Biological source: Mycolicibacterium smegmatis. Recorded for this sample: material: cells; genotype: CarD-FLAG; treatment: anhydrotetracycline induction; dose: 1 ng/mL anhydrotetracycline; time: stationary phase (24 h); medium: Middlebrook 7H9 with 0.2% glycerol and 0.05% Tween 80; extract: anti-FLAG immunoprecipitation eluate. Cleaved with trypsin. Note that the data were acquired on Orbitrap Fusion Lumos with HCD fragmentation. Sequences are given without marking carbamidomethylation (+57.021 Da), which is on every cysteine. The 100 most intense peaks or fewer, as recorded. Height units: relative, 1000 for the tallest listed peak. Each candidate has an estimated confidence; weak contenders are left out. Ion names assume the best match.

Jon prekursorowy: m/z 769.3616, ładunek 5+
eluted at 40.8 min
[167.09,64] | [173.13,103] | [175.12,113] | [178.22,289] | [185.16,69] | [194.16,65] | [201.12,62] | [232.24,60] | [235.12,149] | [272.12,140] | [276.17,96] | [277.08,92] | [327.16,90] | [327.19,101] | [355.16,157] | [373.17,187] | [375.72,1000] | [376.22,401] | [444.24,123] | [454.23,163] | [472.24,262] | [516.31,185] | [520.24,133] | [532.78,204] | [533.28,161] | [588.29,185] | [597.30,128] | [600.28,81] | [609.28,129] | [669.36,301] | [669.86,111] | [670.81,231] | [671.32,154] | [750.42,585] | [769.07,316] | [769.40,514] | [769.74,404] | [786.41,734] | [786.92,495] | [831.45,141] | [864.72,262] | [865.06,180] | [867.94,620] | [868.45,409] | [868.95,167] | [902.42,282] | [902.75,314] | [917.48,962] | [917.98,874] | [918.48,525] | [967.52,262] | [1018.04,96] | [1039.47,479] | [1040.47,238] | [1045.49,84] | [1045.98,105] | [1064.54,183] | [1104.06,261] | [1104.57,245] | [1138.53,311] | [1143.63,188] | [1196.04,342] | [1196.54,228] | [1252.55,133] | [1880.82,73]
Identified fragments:
* 175.12 = y1
* 516.31 = y4
* 327.19 = y5²⁺
* 750.42 = y6
* 375.72 = y6²⁺
* 1064.54 = y10
* 532.78 = y10²⁺
* 597.30 = y11²⁺
* 670.81 = y12²⁺
* 864.72 = y24³⁺
* 902.42 = y25³⁺
* 1039.47 = b10
* 520.24 = b10²⁺
* 1138.53 = b11
* 1045.49 = b20²⁺
* 588.29 = y11-H2O²⁺
* 185.16 = a2
* 173.13 = LS-CO internal
* 201.12 = LS internal
* 235.12 = PH internal
* 272.12 = VGD internal
* 277.08 = M(+15.99)E internal
* 355.16 = AADP internal
* 373.17 = LSDG internal
* 376.22 = y6²⁺+i
* 533.28 = y10²⁺+i
* 671.32 = y12²⁺+i
* 865.06 = y24³⁺+i
* 902.75 = y25³⁺+i
* 1040.47 = b10+i
* 1045.98 = b20²⁺+i
Best hit: VITHEDGTEGVLSDGDHVEVGDQLM(+15.99)EGAADPHEVLR - fairly high
Modifications: oxidation on M25; Calculated mass: 3841.7701 Da; Precursor mass error: +0.4 ppm; Explained intensity: 42%; Backbone bonds with an ion: 11 of 35; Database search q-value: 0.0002; Protein: DNA-directed RNA polymerase subunit beta' (rpoC, A0QS66); Protein positions: 1089-1124; Organism: Mycolicibacterium smegmatis